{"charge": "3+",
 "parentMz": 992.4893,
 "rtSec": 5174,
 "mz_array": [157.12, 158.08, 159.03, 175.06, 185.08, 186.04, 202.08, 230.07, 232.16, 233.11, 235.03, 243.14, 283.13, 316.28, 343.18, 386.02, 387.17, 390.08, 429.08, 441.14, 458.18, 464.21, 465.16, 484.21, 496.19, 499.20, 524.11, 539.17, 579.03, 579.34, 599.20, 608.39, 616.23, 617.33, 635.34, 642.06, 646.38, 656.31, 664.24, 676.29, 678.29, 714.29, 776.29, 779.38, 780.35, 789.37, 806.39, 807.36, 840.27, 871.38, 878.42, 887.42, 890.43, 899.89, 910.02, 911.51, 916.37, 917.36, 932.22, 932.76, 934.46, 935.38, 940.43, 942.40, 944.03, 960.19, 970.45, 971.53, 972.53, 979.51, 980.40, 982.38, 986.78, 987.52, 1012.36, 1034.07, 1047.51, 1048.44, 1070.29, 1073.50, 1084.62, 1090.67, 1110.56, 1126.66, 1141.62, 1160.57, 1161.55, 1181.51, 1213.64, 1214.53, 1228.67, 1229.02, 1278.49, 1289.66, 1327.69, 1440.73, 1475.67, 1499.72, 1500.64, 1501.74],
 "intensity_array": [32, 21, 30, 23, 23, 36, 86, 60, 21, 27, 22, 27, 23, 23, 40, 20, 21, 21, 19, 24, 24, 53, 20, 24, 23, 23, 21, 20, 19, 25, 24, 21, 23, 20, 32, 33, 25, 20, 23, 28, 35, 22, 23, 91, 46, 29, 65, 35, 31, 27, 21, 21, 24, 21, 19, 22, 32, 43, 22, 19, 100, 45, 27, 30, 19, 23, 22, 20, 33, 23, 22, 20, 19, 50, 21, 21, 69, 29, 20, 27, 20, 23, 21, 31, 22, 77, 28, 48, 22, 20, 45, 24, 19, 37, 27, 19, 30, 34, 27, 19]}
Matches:
* (cam)-TALDSPSGIDFSDITANSFTVHWIAPR	0.75
Peak annotations:
  779.38 y6
  202.08 a2
  230.07 b2
  780.35 y6 isotope
  343.18 y3 or b3
  1499.72 y13
  916.37 y25^3 or b18-18^2
  157.12 y1-18
  1126.66 y9
  840.27 y23^3
  789.37 b15^2
  1500.64 y13 isotope
  871.38 a9
  1327.69 y11
  458.18 b4
  175.06 y1
  979.51 y8
  1213.64 y10
  878.42 y7
  1214.53 y10 isotope
  986.78 prec-18^3

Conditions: The digesting enzyme was trypsin. Fragment ions were generated by HCD. Fragment tolerance: 0.5 m/z.